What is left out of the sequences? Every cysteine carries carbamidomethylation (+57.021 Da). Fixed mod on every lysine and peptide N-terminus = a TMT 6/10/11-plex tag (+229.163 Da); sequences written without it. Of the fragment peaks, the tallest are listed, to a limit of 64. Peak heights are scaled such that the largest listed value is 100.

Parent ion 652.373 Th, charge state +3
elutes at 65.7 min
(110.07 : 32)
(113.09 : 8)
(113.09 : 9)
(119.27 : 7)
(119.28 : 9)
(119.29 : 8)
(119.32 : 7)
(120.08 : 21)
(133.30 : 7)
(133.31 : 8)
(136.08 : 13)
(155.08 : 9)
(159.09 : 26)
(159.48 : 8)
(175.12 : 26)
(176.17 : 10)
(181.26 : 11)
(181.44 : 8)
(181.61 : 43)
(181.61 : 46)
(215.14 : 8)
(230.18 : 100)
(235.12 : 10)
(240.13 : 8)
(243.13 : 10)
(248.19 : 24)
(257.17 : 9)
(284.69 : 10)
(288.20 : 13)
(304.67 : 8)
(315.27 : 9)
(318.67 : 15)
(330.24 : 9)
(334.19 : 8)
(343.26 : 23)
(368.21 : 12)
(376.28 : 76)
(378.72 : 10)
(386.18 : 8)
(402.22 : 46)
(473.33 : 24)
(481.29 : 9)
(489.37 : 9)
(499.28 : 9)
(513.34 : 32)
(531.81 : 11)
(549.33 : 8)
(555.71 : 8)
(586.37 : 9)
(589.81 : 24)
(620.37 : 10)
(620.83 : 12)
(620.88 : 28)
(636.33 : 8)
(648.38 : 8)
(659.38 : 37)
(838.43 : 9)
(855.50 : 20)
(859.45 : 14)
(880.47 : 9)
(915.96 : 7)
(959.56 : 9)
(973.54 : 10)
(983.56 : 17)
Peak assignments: 110.07 (Imm-H), 159.09 (Imm-W), 257.17 (y(2)++), 315.27 (a(1)), 343.26 (b(1)), 376.28 (y(1)), 513.34 (y(2)), 659.38 (b(4)), 855.50 (b(6)), 859.45 (y(4)), 983.56 (b(7))
First choice: LVCGPVQICWHK, 0.90
Mods: only the fixed ones | Molecular formula: C83[13C]8H145N21[15N]2O20S2 | Cleavages seen: 7 of 11 | Observed mass: 1954.097 Da | Specificity: one end was not made by the enzyme | Order not shown by the fragments: V2-G4, P5-V6, C9-W10

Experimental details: The biological source of the sample is Escherichia coli. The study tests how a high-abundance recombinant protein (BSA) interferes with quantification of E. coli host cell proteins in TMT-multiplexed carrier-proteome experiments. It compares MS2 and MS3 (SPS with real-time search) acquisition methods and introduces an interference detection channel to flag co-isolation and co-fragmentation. Sample details: strain: DH5-alpha; material: cell lysate digest; medium: LB broth. The enzyme used for digestion was trypsin. The spectra come from Orbitrap Fusion, and fragmentation was by HCD.